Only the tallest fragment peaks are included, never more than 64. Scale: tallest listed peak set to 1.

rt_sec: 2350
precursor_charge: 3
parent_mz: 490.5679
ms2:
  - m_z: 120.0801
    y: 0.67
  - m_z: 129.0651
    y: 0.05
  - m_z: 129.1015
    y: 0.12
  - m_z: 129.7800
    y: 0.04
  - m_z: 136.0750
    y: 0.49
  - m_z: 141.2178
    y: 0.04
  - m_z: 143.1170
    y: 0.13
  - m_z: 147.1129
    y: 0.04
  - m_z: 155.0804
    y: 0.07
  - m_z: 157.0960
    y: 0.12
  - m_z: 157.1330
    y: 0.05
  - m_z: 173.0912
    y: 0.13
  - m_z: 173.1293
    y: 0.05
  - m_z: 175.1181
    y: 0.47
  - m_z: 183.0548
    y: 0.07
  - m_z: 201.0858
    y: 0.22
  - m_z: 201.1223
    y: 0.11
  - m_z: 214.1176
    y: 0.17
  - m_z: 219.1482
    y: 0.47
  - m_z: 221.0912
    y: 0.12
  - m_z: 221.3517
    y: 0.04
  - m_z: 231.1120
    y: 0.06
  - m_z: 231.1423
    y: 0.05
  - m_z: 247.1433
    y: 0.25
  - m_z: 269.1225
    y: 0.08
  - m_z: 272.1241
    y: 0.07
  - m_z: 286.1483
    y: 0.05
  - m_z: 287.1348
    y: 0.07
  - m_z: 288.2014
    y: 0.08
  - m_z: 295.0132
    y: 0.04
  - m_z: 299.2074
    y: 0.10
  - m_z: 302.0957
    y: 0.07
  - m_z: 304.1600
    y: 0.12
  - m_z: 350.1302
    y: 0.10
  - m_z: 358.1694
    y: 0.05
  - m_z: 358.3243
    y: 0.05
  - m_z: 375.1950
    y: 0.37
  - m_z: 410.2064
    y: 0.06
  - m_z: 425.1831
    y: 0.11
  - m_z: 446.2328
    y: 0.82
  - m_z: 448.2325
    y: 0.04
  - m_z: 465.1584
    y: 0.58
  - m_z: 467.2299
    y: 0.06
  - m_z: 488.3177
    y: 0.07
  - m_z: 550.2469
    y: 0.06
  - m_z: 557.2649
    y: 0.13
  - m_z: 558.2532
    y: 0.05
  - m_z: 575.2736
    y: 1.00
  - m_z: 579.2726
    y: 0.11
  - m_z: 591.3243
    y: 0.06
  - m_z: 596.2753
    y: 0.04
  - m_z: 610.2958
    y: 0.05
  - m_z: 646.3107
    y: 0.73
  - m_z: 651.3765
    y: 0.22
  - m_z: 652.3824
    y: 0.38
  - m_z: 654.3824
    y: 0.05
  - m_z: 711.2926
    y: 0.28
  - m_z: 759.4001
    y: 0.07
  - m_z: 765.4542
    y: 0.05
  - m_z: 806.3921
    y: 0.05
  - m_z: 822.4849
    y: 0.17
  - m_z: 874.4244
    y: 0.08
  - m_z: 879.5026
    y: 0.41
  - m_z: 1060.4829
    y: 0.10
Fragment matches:
- y1, 175.1181
- y2, 304.1600
- y3, 375.1950
- y4, 446.2328
- y5, 575.2736
- y6, 646.3107
- y7, 759.4001
- y8, 874.4244
- y10, 1060.4829
- b2, 247.1433
- b3, 410.2064
- b4, 467.2299
- b5, 596.2753
- b6, 711.2926
- y2-18, 286.1483
- y2-17, 287.1348
- y3-17, 358.1694
- y5-18, 557.2649
- y5-17, 558.2532
- a2, 219.1482
- internal-AE-28, 173.0912
- internal-AE, 201.0858
- internal-YG, 221.0912
- internal-AEA, 272.1241
- internal-GED, 302.0957
- internal-YGE, 350.1302
- internal-YGED, 465.1584
- imm F, 120.0801
- imm Y, 136.0750
Peptide matches:
1. FVYGEDIAEAAER - 99%
Modified residues: none
Molecular formula: C65H96N16O23
Theoretical neutral mass: 1468.6834 Da
Intensity explained: 69%
Backbone bonds with an ion: 11 of 12
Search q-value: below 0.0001
Precursor neutral mass: 1468.682 Da
Residues the ladder does not order: F1-V2

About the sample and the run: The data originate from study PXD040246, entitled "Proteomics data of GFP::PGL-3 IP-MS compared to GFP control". The specimen is from Caenorhabditis elegans. Immunoprecipitation-mass spectrometry was used to identify protein components of PGL granules in heat-stressed Caenorhabditis elegans embryos. GFP::PGL-3 was pulled down with GFP-Trap beads from extracts of embryos grown at 26 °C and compared with a GFP-only control pull-down. Sample details: material: embryos; treatment: heat stress (26 °C); extract: GFP-Trap immunoprecipitation. enzyme=trypsin. Run on Orbitrap Exploris 480, fragmented with HCD.